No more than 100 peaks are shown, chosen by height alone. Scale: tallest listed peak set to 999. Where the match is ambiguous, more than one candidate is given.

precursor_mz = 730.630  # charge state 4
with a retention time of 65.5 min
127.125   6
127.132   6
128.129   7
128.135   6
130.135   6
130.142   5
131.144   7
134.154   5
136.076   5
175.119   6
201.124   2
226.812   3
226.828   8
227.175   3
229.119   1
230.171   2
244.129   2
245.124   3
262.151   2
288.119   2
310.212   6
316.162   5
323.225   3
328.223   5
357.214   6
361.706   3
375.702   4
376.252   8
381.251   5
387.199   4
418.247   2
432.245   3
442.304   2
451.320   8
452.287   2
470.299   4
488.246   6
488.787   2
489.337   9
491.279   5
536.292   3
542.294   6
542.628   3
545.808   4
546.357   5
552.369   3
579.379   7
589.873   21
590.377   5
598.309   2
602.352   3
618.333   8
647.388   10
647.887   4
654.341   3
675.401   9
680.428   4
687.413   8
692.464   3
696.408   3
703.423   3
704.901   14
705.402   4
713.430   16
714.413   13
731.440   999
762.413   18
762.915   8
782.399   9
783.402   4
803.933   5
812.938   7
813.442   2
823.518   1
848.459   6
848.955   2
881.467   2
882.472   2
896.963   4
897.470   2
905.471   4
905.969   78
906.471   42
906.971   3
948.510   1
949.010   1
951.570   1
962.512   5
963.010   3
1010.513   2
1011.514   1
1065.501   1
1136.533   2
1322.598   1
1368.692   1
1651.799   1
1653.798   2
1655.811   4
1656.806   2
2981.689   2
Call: [TMTpro]-ADYQVETTGNNETQLQMIQK[TMTpro], 0.90
Molecular formula: C112[13C]14H205N29[15N]4O43S | Cleavages seen: 10 of 19 | Protein: Putative N-acetylneuraminic acid synthetase (neuB, Q6MMF1) | Residues: 52-71 | Order not shown by the fragments: T7-L15, Q16-M17
Annotated peaks: 127.125 (reporter); 127.132 (reporter); 128.129 (reporter); 128.135 (reporter); 130.135 (reporter); 130.142 (reporter); 131.144 (reporter); 134.154 (reporter); 136.076 (Y immonium); 376.252 (b1); 451.320 (y1); 491.279 (b2); 579.379 (y2); 654.341 (b3); 692.464 (y3); 782.399 (b4); 783.402 (b4 13C); 881.467 (b5); 882.472 (b5 13C); 951.570 (y5); 1010.513 (b6); 1011.514 (b6 13C)

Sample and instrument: Source species: Bdellovibrio bacteriovorus HD100. Experimental condition: strain: HD100 and K-12 MG1655; material: cell pellet; genotype: wild type; medium: Ca/HEPES buffer. Proteolytic enzyme: trypsin. The instrument was Orbitrap Fusion Lumos.